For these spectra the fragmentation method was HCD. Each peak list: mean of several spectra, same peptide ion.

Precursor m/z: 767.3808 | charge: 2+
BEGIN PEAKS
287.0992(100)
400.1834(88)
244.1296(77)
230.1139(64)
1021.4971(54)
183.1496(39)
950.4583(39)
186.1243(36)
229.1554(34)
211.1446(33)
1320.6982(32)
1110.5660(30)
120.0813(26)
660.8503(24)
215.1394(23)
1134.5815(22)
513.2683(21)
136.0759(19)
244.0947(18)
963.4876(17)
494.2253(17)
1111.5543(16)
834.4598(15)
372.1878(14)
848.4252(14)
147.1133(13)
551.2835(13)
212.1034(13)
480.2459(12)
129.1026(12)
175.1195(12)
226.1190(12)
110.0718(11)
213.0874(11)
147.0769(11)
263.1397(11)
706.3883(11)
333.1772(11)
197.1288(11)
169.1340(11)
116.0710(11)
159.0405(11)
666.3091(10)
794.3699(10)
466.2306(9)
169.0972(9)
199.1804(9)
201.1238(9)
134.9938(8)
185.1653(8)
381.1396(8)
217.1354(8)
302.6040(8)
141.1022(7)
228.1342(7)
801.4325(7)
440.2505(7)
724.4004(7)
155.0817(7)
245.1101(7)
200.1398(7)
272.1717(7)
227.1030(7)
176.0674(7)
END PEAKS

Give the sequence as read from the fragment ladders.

Given a precursor m/z of 767.3808 and a charge of 2+, the neutral mass equals 1532.747 Da.

y ions: C-terminus first, starting mass water plus a proton (19.018):
y1 147.1133: +128.0955 = K
y? 333.1772: +186.0639 = a gap (could be W, or A + D, or E + G, in either order)
y? 480.2459: +147.0687 = F
y? 551.2835: +71.0376 = A
y? 666.3091: +115.0256 = D
y? 794.3699: +128.0608 = Q
y? 950.4583: +156.0884 = a gap (could be R, or G + V, in either order)
y? 1021.4971: +71.0388 = A
y? 1134.5815: +113.0844 = L/I
What is left from the last y ion to MH+: 399.17 = a gap, left open

Stepping through the b ions from the N-terminus, beginning from a proton (1.007):
b1 159.0405: +158.0332 = D with the terminal +43.01
b2 287.0992: +128.0587 = Q
b3 400.1834: +113.0842 = L/I
b4 513.2683: +113.0849 = L/I

That gives (+43.01)-DQLLA[156.0884]QDAF[186.0639]K; these steps do not settle the rest. Read L as L or I.

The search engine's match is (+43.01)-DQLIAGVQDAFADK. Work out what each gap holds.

GV accounts for the 156.0884 gap (calc. 156.090).
AD accounts for the 186.0639 gap (calc. 186.064).
Peptide mass: 1532.747 Da (calculated).

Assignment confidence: 99%
Peaks accounted for: 120.0813 immonium F; 129.1026 y1-H2O+; 147.1133 y1+; 159.0405 b1+; 200.1398 internal-VQ-CO; 228.1342 internal-VQ; 244.0947 internal-QD; 244.1296 y2-H2O+; 287.0992 b2+; 333.1772 y3+; 372.1878 a3+; 400.1834 b3+; 480.2459 y4+; 513.2683 b4+; 551.2835 y5+; 666.3091 y6+; 794.3699 y7+; 950.4583 y9+; 1021.4971 y10+; 1134.5815 y11+